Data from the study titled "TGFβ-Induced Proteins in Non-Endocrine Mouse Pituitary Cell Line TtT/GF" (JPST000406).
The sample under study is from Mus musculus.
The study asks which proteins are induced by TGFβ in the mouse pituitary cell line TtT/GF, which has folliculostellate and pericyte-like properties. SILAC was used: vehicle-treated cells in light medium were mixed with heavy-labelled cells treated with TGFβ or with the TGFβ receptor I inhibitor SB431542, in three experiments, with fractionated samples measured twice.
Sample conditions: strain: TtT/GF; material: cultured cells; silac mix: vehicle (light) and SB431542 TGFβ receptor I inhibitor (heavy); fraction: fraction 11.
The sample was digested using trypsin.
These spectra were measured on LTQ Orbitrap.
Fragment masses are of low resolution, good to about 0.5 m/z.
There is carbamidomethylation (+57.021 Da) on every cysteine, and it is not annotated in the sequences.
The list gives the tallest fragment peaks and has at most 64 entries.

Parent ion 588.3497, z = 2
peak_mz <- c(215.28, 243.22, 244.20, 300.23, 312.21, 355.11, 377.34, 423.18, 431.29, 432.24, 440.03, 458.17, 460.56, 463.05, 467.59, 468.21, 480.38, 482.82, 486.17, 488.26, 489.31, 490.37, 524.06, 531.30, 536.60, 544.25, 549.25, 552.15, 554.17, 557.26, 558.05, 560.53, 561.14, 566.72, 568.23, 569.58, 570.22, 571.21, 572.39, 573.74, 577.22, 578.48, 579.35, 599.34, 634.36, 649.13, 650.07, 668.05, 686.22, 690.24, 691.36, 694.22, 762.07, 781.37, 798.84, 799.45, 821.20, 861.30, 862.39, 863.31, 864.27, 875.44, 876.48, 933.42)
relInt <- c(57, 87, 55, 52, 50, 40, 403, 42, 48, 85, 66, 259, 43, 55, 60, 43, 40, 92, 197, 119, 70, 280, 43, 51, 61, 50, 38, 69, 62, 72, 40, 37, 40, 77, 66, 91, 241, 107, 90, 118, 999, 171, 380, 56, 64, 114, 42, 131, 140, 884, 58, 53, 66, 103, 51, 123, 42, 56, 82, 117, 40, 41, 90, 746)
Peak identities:
243.22 → b2
300.23 → b3
377.34 → y3
458.17 → a4
468.21 → b4-H2O
486.17 → b4
490.37 → y4
577.22 → y5
579.35 → p-H2O^2
599.34 → b5
686.22 → b6
690.24 → y6
691.36 → y6 13C
781.37 → b7-H2O
799.45 → b7
876.48 → y7
933.42 → y8
Match: LEGWLSLPVR[Label:13C(6)]
Confidence in the match: 0.99
Monoisotopic mass: 1174.6806 Da | Precursor error: +3.6 ppm | Cleavages seen: 6 of 9 | From protein: Rho-associated protein kinase 2 (Rock2, P70336) | Protein positions: 1153-1162 | Precursor neutral mass: 1174.685 Da